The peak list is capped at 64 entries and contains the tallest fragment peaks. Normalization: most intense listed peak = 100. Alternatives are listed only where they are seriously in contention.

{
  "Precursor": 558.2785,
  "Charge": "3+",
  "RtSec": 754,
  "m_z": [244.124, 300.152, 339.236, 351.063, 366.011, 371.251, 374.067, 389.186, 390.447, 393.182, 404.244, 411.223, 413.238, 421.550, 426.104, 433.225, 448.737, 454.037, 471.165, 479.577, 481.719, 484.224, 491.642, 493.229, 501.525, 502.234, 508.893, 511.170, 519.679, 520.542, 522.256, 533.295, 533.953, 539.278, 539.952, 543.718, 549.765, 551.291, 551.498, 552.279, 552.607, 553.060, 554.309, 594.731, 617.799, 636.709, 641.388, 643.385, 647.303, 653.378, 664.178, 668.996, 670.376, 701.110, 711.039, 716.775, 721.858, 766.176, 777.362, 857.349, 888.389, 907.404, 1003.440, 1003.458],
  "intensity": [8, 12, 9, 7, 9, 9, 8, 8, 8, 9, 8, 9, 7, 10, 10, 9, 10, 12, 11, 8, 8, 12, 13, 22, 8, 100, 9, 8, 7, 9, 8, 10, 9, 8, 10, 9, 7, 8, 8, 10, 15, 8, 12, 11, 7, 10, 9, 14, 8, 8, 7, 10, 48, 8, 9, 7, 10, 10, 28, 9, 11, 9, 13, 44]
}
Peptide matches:
#1 KEGLELPEDEEEKK (prob. 90%)
Elemental formula: C71H117N17O29
Precursor error: -4.0 ppm
Explained intensity: 44%
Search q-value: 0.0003
Residues whose order the peaks leave open: K1-L6, P7-E8, D9-E10, E12-K14
Peak assignments:
389.186 y_6^2+
404.244 y_3
411.223 b_4-NH3
413.238 internal GLEL
448.737 b_8^2+
493.229 y_8-H2O^2+
502.234 y_8^2+
533.295 y_4
539.278 b_5-H2O
549.765 y_9-H2O^2+
552.279 p-H2O^3+
552.607 p-NH3^3+
670.376 b_6
777.362 y_6
888.389 y_7-H2O
1003.458 y_8

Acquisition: Taxonomy: Mus musculus. Sample details: material: hippocampus; extract: endogenous peptide extract. Undigested sample; no protease applied. Spectrometer: timsTOF HT.